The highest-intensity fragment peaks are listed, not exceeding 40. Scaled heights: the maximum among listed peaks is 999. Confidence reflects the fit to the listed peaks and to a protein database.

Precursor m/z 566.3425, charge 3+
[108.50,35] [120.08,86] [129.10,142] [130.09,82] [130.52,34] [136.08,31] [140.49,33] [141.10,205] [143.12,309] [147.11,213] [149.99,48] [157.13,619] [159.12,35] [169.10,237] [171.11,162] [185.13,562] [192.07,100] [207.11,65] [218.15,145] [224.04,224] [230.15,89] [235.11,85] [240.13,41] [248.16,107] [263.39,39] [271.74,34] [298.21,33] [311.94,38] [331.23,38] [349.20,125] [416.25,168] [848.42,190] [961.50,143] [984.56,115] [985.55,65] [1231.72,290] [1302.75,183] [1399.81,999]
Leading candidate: AIIPAAGLGTRFLPATK - 90%
PTMs: none
Elemental formula: C79H133N21O20
Error: +1.2 ppm
Bonds covered: 7 of 16
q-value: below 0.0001
Source protein: UTP--glucose-1-phosphate uridylyltransferase (gtaB, Q05852)
Protein positions: 7-23
Measured neutral mass: 1696.006 Da
Order not fixed by the main ion series: A1-I2, A6-L13, P14-A15
Peak annotations: [(120.08, "immonium F"), (129.10, "y_1-H2O"), (130.09, "y_1-NH3"), (141.10, "internal-PA-CO"), (143.12, "internal-GL-CO"), (147.11, "y_1"), (157.13, "a_2"), (169.10, "internal-PA"), (171.11, "internal-GL"), (185.13, "b_2"), (230.15, "y_2-H2O"), (240.13, "internal-PAA"), (248.16, "y_2"), (298.21, "b_3"), (416.25, "y_4"), (1231.72, "y_12"), (1302.75, "y_13"), (1399.81, "y_14")]

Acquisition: The sample derives from Bacillus subtilis subsp. subtilis str. 168. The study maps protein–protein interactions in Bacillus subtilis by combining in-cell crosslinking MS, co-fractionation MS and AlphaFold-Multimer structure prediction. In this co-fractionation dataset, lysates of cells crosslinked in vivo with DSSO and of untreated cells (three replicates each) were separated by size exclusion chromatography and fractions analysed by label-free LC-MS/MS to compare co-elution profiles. The sample was digested using trypsin. Instrument | Q Exactive.